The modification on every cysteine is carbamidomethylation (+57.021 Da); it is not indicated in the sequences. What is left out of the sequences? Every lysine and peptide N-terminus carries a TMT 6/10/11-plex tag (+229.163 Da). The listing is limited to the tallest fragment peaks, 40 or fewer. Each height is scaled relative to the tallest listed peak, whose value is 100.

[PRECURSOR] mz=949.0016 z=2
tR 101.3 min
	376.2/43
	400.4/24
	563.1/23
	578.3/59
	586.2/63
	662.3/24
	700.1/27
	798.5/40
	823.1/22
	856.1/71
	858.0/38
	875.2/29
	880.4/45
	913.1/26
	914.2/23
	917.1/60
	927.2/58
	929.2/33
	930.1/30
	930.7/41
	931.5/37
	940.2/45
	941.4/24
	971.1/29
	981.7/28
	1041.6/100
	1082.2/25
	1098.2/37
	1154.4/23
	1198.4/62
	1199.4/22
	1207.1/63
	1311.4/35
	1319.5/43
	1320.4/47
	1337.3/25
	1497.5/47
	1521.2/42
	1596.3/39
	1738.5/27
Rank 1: AVGEIVQDYDSDK
Assignment confidence: firm, 99%
Competing matches: none in contention
Calculated mass: 1895.9882 Da | Precursor error: +0.2 ppm | Precursor neutral mass: 1895.989 Da
Matched peaks: 376.2 -> y1; 578.3 -> y3; 856.1 -> y5; 971.1 -> y6; 1198.4 -> y8; 1311.4 -> y9; 1497.5 -> y11; 1596.3 -> y12; 586.2 -> b4; 1041.6 -> b8; 1319.5 -> b10; 1082.2 -> y7-NH3; 798.5 -> b6 or y12++; 940.2 -> prec-H2O++; 1199.4 -> y8 M+1

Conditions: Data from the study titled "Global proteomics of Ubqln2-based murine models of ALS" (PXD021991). The study's record names Homo sapiens and Mus musculus. The proteins had been digested by trypsin. Which fragmentation method? CID. Low-resolution MS/MS; allow 0.5 m/z on fragment masses.